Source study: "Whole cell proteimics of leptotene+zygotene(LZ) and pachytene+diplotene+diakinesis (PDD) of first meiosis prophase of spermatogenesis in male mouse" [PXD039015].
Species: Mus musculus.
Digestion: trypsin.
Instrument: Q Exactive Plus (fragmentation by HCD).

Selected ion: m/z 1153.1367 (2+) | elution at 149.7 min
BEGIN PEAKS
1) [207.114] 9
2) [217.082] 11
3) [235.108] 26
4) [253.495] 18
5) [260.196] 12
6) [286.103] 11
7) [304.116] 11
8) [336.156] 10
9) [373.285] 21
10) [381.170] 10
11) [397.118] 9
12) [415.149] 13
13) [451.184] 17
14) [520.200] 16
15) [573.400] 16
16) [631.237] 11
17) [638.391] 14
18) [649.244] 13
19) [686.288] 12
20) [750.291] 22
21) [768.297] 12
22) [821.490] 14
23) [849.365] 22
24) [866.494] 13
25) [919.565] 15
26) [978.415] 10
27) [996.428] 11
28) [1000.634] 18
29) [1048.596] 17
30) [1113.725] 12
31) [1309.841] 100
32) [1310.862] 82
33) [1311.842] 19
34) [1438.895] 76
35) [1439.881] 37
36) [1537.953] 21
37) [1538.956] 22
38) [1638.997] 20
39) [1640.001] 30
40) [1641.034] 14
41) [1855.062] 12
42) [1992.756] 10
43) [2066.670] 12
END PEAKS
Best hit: YATDSETVEPVISQLVTVILK, secure, 99%
Calculated monoisotopic mass: 2304.2464 Da; Precursor error: +5.4 ppm; From protein: Serine/threonine-protein kinase ATR (Atr, Q9JKK8); Location: 1321-1341; Protein's organism: Mus musculus; Precursor neutral mass: 2304.259 Da
Explained peaks:
- y12, 1309.84
- y13, 1438.90
- y15 M+1, 1640.00
- b2, 235.11
- y14 M+1, 1538.96
- b7-H2O, 750.29
- b8-H2O, 849.37
- y14, 1537.95
- y3, 373.29
- y15, 1639.00
- y9, 1000.63
- b4, 451.18
- y5, 573.40
- b5-H2O, 520.20
- internal-PVISQL, 638.39
- b6-H2O, 649.24
- y2, 260.20
- y10, 1113.73
- y17, 1855.06
- b7, 768.30
- internal-TD, 217.08
- internal-TDS-H2O, 286.10
- b9, 996.43
- internal-TDS, 304.12
- b3, 336.16
- b9-H2O, 978.42
- a2, 207.11